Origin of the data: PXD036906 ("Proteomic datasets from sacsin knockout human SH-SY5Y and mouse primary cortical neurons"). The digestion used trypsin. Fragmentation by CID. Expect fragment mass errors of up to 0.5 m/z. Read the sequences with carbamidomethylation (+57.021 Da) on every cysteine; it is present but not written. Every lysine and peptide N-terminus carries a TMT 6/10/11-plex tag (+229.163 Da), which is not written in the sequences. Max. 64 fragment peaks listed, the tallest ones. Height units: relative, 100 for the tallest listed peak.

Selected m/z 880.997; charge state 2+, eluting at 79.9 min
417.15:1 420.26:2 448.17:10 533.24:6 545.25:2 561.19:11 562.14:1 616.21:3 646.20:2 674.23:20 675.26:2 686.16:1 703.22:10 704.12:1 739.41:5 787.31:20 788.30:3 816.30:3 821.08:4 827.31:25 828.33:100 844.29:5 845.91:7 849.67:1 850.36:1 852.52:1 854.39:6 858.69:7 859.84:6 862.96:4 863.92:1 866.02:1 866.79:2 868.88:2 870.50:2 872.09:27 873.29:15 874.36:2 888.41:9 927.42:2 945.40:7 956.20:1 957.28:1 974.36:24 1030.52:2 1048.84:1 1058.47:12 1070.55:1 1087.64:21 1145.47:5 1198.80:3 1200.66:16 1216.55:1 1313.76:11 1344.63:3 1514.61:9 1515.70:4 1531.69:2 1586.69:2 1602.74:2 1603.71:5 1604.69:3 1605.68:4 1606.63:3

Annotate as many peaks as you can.
616.21 is y(5) | 703.22 is y(6) | 816.30 is y(7) | 873.29 is y(8) | 974.36 is y(9) | 1087.64 is y(10) | 1200.66 is y(11) | 1313.76 is y(12) | 448.17 is b(1) | 561.19 is b(2) | 674.23 is b(3) | 787.31 is b(4) | 888.41 is b(5) | 945.40 is b(6) | 1058.47 is b(7) | 1145.47 is b(8) | 1216.55 is b(9) | 1344.63 is b(10) | 1586.69 is b(12) | 927.42 is b(6)-H2O | 533.24 is a(2) | 646.20 is a(3) | 872.09 is p-H2O^2 | 562.14 is b(2) isotope | 675.26 is b(3) isotope | 704.12 is y(6) isotope | 788.30 is b(4) isotope | 874.36 is y(8) isotope

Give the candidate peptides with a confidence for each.
1) W[Dioxidation]LLLTGISAQQNR (90%)

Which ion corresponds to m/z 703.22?
m/z 703.22 is due to y(6), that is, the last 6 residues (SAQQNR), charge 1+.

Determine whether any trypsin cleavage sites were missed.
No missed cleavages.